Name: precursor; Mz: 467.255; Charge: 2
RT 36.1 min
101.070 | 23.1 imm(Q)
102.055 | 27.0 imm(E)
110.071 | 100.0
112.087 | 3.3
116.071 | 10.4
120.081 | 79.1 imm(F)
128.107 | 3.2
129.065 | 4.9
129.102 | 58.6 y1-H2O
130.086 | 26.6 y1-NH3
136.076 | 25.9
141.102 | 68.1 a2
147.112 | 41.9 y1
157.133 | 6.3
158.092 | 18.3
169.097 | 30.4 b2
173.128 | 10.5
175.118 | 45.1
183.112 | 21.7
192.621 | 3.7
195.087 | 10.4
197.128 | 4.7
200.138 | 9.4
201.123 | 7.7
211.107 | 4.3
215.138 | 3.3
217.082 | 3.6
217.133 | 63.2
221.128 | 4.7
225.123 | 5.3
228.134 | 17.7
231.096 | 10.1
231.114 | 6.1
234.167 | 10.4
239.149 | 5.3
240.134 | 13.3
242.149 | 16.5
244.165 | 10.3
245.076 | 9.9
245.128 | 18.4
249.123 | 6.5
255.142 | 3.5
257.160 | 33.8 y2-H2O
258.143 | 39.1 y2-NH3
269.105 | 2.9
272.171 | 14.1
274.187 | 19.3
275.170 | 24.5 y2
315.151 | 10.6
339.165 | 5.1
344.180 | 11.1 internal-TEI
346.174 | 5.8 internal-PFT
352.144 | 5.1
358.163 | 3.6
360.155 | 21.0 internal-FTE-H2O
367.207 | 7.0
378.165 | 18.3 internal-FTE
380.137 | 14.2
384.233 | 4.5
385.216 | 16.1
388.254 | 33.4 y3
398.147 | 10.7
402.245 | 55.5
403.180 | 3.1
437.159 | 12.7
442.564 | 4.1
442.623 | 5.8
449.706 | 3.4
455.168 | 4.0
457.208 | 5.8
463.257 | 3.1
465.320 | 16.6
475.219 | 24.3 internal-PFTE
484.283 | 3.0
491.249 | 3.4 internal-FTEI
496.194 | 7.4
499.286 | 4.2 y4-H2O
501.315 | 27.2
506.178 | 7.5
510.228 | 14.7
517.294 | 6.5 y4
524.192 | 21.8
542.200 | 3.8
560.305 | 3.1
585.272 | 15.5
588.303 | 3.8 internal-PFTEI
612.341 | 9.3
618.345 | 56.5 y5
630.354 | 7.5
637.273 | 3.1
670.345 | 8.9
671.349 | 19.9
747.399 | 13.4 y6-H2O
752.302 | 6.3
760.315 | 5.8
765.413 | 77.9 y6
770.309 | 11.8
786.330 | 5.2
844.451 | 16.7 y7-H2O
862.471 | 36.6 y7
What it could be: {"APFTEIQK": "99%"}
Formula: C43H68N10O13 | Monoisotopic mass: 932.4967 Da | Intensity explained: 46% | Cleavages seen: 7 of 7 | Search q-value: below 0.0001 | Source protein: Uncharacterized protein (HMPREF9195_01223, A0AA87NUK7) | Measured neutral mass: 932.495 Da | Stretches of unproven order: none
Further peaks fit a co-eluting peptide: EMHGSLDEVQVR [z=3] - 175.118 y1, 274.187 y2, 398.147 b3, 402.245 y3, 455.168 b4, 501.315 y4, 542.200 b5, 630.354 y5, 770.309 b7

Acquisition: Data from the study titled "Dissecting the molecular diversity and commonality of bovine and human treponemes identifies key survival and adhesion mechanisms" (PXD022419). Recorded for this sample: material: cell pellet. The enzyme used for digestion was trypsin. Acquisition was done on Q Exactive.